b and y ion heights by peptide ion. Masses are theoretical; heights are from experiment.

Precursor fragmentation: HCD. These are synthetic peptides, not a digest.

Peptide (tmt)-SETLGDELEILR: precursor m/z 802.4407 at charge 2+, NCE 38
175.119	100	y1
288.203	24	y2
317.202	31	b1
401.287	53	y3
446.245	52	b2
530.330	7	y4
547.292	40	b3
643.414	38	y5
660.377	29	b4
717.398	16	b5
772.456	89	y6
832.425	82	b6
887.483	5	y7
944.505	27	y8
961.468	68	b7
1057.589	17	y9
1074.552	23	b8
1158.636	22	y10
1203.594	48	b9
1287.679	9	y11
1316.678	10	b10
1429.762	9	b11

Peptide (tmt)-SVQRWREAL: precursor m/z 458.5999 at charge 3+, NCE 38
132.102	58	y1
203.139	17	y2
317.202	83	b1
350.719	50	b4++
415.735	4	y6++
416.271	100	b2
443.758	12	b5++
479.764	4	y7++
488.283	21	y4
521.809	4	b6++
529.299	12	y8++
544.329	25	b3
586.330	4	b7++
674.362	62	y5

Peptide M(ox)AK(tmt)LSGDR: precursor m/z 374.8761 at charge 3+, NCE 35
175.119	100	y1
219.080	18	b2
288.672	22	b3++
290.146	5	y2
347.167	35	y3
417.241	2	b6++
434.199	85	y4
452.774	42	y6++
488.293	23	y7++
547.283	51	y5
576.338	4	b3

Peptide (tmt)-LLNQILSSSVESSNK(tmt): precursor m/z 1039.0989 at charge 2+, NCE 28
343.254	50	b1
456.338	50	b2
698.440	50	b4
811.524	100	b5
924.608	50	b6
1153.590	50	y9
1266.674	50	y10

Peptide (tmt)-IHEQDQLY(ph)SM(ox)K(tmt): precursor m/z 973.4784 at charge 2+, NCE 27
343.254	54	b1
376.276	30	y1
480.313	39	b2
523.311	5	y2
609.356	39	b3
610.343	18	y3
737.414	20	b4
802.355	63	y10++
852.441	100	b5
966.457	26	y5
980.500	16	b6
1094.516	17	y6
1209.542	15	y7
1336.614	7	b8
1337.601	10	y8
1466.644	10	y9
1603.703	19	y10

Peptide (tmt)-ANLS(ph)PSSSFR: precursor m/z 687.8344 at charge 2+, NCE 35
175.119	53	y1
301.207	28	b1
322.187	7	y2
409.219	10	y3
415.250	39	b2
496.251	9	y4
528.334	18	b3
680.336	100	y6
960.419	2	y8

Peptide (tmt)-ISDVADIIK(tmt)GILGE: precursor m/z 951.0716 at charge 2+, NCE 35
148.060	6	y1
343.254	60	b1
430.286	16	b2
545.313	100	b3
644.382	22	b4
707.440	49	b9++
715.419	17	b5
735.950	78	b10++
792.492	71	b11++
830.446	65	b6
845.529	32	y6
849.034	55	b12++
877.545	20	b13++
943.530	31	b7
958.613	14	y7
1056.614	17	b8
1071.698	24	y8
1186.724	12	y9
1257.762	13	y10
1356.830	9	y11
1558.889	7	y13

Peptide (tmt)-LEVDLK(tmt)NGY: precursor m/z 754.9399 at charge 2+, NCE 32
343.254	32	b1
472.297	51	b2
571.365	19	b3
578.871	35	b6++
635.892	38	b7++
664.403	28	b8++
686.392	100	b4
710.403	25	y4
799.476	20	b5
823.488	77	y5
938.514	25	y6
1037.583	25	y7
1156.734	1	b6
1166.625	36	y8

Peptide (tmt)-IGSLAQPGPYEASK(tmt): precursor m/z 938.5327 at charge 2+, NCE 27
343.254	16	b1
376.276	8	y1
400.276	5	b2
463.308	10	y2
487.308	9	b3
534.345	15	y3
539.293	6	y8++
600.392	17	b4
663.387	5	y4
671.429	27	b5
799.488	100	b6
896.540	2	b7
923.504	10	y6
953.562	6	b8
980.525	7	y7
1077.578	78	y8
1205.636	6	y9
1213.678	2	b10
1276.673	7	y10
1342.720	2	b11
1413.758	2	b12
1533.811	3	y13

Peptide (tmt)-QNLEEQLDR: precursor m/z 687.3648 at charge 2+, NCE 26
175.119	100	y1
358.229	27	b1
472.272	4	b2
531.289	30	y4
585.356	11	b3
660.331	32	y5
714.398	45	b4
789.374	4	y6
843.441	36	b5
902.458	11	y7
971.500	21	b6
1016.501	24	y8
1084.584	11	b7
1199.611	87	b8